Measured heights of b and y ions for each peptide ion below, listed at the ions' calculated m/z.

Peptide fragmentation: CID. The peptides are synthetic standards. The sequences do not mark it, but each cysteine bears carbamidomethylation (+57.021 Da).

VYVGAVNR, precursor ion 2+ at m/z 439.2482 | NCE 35
[263.139, 60%] [b2]
[289.162, 3%] [y2]
[308.182, 8%] [y6²⁺]
[362.207, 24%] [b3]
[388.230, 9%] [y3]
[389.714, 4%] [y7²⁺]
[419.229, 4%] [b4]
[459.267, 6%] [y4]
[490.266, 6%] [b5]
[516.289, 54%] [y5]
[589.334, 2%] [b6]
[615.357, 100%] [y6]
[778.421, 3%] [y7]

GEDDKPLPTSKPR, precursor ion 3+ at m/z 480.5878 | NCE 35
[175.119, 5%] [y1]
[187.071, 26%] [b2]
[200.637, 4%] [y3²⁺]
[244.153, 5%] [y4²⁺]
[272.172, 13%] [y2]
[273.114, 2%] [b5²⁺]
[294.677, 4%] [y5²⁺]
[302.098, 7%] [b3]
[321.640, 4%] [b6²⁺]
[343.203, 54%] [y6²⁺]
[378.182, 7%] [b7²⁺]
[400.267, 20%] [y3]
[417.125, 18%] [b4]
[426.709, 16%] [b8²⁺]
[448.272, 45%] [y8²⁺]
[487.299, 26%] [y4]
[512.319, 42%] [y9²⁺]
[520.748, 4%] [b10²⁺]
[545.220, 7%] [b5]
[569.833, 35%] [y10²⁺]
[584.796, 11%] [b11²⁺]
[588.346, 44%] [y5]
[627.346, 100%] [y11²⁺]
[633.322, 9%] [b12²⁺]
[642.273, 9%] [b6]
[685.399, 33%] [y6]
[691.867, 3%] [y12²⁺]
[755.357, 34%] [b7]
[895.536, 6%] [y8]
[953.457, 1%] [b9]

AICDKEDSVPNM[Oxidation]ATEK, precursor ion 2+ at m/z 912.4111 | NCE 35
[345.159, 2%] [b3]
[377.203, 2%] [y3]
[448.240, 3%] [y4]
[460.186, 3%] [b4]
[588.281, 5%] [b5]
[595.276, 2%] [y5]
[682.822, 8%] [y12²⁺]
[709.319, 2%] [y6]
[717.324, 10%] [b6]
[724.313, 2%] [b13²⁺]
[740.335, 3%] [y13²⁺]
[806.371, 100%] [y7]
[820.351, 15%] [y14²⁺]
[832.351, 24%] [b7]
[876.893, 4%] [y15²⁺]
[905.440, 2%] [y8]
[919.383, 1%] [b8]
[992.472, 23%] [y9]
[1018.451, 61%] [b9]
[1107.499, 14%] [y10]
[1229.547, 1%] [b11]
[1236.541, 14%] [y11]
[1364.636, 4%] [y12]
[1376.582, 2%] [b12]
[1447.619, 2%] [b13]
[1479.663, 3%] [y13]
[1677.709, 2%] [b15]

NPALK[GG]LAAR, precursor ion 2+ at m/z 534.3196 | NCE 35
[175.119, 12%] [y1]
[212.103, 18%] [b2]
[246.156, 50%] [y2]
[283.140, 27%] [b3]
[317.193, 38%] [y3]
[336.711, 7%] [y5²⁺]
[393.253, 6%] [y6²⁺]
[396.224, 27%] [b4]
[428.772, 68%] [y7²⁺]
[430.277, 54%] [y4]
[477.298, 100%] [y8²⁺]
[638.362, 21%] [b5]
[672.415, 72%] [y5]
[751.446, 20%] [b6]
[785.499, 49%] [y6]
[822.483, 51%] [b7]
[856.536, 15%] [y7]
[893.520, 20%] [b8]

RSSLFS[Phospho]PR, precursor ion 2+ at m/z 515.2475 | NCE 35
[175.119, 15%] [y1]
[222.632, 1%] [b4²⁺]
[244.140, 6%] [b2]
[272.172, 100%] [y2]
[296.166, 2%] [b5²⁺]
[331.172, 5%] [b3]
[350.165, 1%] [y5²⁺]
[379.665, 3%] [b6²⁺]
[393.681, 5%] [y6²⁺]
[428.192, 9%] [b7²⁺]
[437.197, 6%] [y7²⁺]
[439.170, 5%] [y3]
[444.257, 10%] [b4]
[586.238, 4%] [y4]
[591.325, 6%] [b5]
[699.323, 8%] [y5]
[758.323, 4%] [b6]
[786.355, 6%] [y6]
[855.376, 3%] [b7]
[873.387, 1%] [y7]

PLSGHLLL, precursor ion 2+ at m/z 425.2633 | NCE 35
[132.102, 3%] [y1]
[211.144, 14%] [b2]
[245.186, 15%] [y2]
[246.632, 5%] [b5²⁺]
[298.176, 2%] [b3]
[303.174, 46%] [b6²⁺]
[358.270, 3%] [y3]
[359.716, 100%] [b7²⁺]
[376.737, 2%] [y7²⁺]
[492.257, 11%] [b5]
[605.341, 29%] [b6]
[639.382, 38%] [y6]
[718.425, 12%] [b7]
[752.466, 5%] [y7]

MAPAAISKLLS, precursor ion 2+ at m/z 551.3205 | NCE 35
[203.085, 1%] [b2]
[219.134, 4%] [y2]
[300.138, 1%] [b3]
[371.175, 2%] [b4]
[385.715, 2%] [b8²⁺]
[442.212, 31%] [b5]
[450.282, 100%] [y9²⁺]
[460.313, 6%] [y4]
[485.800, 4%] [y10²⁺]
[498.799, 84%] [b10²⁺]
[555.296, 4%] [b6]
[642.328, 5%] [b7]
[660.429, 8%] [y6]
[731.466, 5%] [y7]
[770.423, 4%] [b8]
[802.503, 1%] [y8]
[883.507, 33%] [b9]
[899.556, 7%] [y9]
[996.591, 5%] [b10]

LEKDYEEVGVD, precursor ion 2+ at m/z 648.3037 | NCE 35
[233.113, 4%] [y2]
[243.134, 7%] [b2]
[290.135, 11%] [y3]
[325.163, 1%] [b5²⁺]
[371.229, 7%] [b3]
[389.203, 12%] [y4]
[454.206, 4%] [b7²⁺]
[486.256, 7%] [b4]
[503.740, 6%] [b8²⁺]
[518.246, 21%] [y5]
[527.240, 6%] [y9²⁺]
[532.251, 36%] [b9²⁺]
[581.785, 100%] [b10²⁺]
[591.762, 13%] [y10²⁺]
[778.362, 23%] [b6]
[810.352, 4%] [y7]
[907.404, 27%] [b7]
[925.379, 7%] [y8]
[1006.473, 75%] [b8]
[1053.474, 19%] [y9]
[1063.494, 56%] [b9]
[1162.563, 3%] [b10]
[1182.516, 2%] [y10]